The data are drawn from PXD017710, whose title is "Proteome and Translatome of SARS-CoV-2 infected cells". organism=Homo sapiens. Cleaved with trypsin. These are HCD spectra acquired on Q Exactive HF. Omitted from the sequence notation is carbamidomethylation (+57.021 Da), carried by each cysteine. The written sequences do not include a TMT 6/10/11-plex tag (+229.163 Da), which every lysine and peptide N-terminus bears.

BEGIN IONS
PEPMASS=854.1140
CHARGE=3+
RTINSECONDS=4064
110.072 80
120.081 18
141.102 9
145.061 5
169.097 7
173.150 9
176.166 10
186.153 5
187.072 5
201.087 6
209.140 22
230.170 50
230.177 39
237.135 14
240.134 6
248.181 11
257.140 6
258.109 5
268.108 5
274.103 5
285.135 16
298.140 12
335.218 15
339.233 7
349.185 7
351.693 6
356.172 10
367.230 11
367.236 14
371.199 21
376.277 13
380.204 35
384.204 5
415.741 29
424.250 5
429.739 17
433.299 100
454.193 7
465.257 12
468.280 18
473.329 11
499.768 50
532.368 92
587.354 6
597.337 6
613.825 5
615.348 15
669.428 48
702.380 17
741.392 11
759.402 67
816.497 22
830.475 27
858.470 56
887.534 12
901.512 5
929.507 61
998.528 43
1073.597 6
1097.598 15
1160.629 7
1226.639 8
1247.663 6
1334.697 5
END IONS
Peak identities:
433.299: y2
532.368: y3
110.072: Imm-H
759.402: b5
929.507: b7
858.470: b6
499.768: b8++
230.170: intact tag
669.428: y4
998.528: b8
380.204: b5++
830.475: a6
816.497: y5
209.140: internal HV-CO
371.199: b5-H2O++
120.081: Imm-F
468.280: b2
429.739: b6++
702.380: b4
285.135: internal FH
615.348: b3
335.218: y4++
1097.598: b9
237.135: internal HV
376.277: y1
887.534: y6
298.140: internal S(-18.01)VE
465.257: b7++
367.230: b1
741.392: b5-H2O
356.172: internal AFH
141.102: internal S(-18.01)V-CO
1226.639: b10
1160.629: y9
339.233: a1
169.097: internal S(-18.01)V
240.134: internal VAS(-18.01)
257.140: internal FH-CO
597.337: b3-H2O
587.354: a3
1073.597: y8
351.693: b4++
201.087: internal EA
1247.663: y10
145.061: internal SG
187.072: internal GE
613.825: b10++
258.109: internal GEA
901.512: a7
384.204: internal FHV
1334.697: y11
274.103: internal SGE
First choice: HTFSGVAS(-18.01)VESSSGEAFHVGK
Confidence: 0.90
Theoretical neutral mass: 2559.3123 Da; Precursor mass error: +3.1 ppm